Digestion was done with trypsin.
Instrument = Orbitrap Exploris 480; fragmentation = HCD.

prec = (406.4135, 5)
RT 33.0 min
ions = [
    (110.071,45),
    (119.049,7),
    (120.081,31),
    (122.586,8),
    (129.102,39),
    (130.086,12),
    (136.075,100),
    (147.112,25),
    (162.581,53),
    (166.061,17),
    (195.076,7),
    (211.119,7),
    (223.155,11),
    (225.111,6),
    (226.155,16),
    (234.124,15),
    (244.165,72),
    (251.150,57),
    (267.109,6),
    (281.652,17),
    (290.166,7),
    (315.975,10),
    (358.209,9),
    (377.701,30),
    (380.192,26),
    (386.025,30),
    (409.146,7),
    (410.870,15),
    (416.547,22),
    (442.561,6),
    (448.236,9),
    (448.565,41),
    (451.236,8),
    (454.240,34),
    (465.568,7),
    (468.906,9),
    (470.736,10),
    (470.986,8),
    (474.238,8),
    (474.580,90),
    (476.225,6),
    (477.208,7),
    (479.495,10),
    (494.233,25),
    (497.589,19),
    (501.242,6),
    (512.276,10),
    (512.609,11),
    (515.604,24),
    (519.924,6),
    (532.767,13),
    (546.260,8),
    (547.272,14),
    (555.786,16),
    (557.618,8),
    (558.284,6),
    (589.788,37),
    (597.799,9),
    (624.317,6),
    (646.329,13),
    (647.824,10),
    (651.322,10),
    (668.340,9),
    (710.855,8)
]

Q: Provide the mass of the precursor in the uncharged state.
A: Mass (neutral) 2027.031 Da, computed as (m/z − 1.00728) × 5.

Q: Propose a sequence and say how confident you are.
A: LHENIARPSRADFYNPK (confidence 99%)

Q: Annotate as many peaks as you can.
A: 147.112 y1 | 244.165 y2 | 122.586 y2(2+) | 358.209 y3 | 668.340 y5 | 597.799 y10(2+) | 474.580 y12(3+) | 512.276 y13(3+) | 251.150 b2 | 380.192 b3 | 494.233 b4 | 454.240 b12(3+) | 557.618 b14(3+) | 129.102 y1-18 | 130.086 y1-17 | 226.155 y2-18 | 476.225 b4-18 | 477.208 b4-17 | 223.155 a2 | 267.109 int(HE) | 110.071 imm(H) | 120.081 imm(F) | 136.075 imm(Y) | 512.609 y13(3+) M+1